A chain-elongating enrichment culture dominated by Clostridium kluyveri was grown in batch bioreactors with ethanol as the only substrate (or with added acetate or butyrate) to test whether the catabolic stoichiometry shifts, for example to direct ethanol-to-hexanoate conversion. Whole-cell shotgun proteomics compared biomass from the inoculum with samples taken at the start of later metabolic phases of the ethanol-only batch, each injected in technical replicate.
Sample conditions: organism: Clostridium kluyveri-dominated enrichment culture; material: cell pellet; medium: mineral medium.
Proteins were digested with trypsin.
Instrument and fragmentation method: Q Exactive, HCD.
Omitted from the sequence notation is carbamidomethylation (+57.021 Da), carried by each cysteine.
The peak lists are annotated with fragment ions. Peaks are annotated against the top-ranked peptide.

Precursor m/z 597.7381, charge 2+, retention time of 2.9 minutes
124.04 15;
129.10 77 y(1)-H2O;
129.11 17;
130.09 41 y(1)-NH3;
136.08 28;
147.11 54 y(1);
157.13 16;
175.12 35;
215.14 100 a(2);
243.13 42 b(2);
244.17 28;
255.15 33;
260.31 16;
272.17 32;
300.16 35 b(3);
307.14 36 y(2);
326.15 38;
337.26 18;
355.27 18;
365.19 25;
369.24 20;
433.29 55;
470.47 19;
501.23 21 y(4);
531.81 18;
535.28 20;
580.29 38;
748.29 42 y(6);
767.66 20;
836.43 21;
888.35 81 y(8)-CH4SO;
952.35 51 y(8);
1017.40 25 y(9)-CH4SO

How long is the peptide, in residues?
10 amino acid residues.

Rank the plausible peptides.
IEGM(+15.99)SCGHCK
Match probability: 99%
Could also be: none close

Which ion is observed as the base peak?
The ion a(2) accounts for m/z 215.14: the first 2 residues (IE), charge 1+, minus CO.

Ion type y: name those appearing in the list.
y1, y2, y4, y6 and y8.

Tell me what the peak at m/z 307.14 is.
At m/z 307.14: y(2), corresponding to the last 2 residues (CK), charge 1+.

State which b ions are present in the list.
b2 and b3.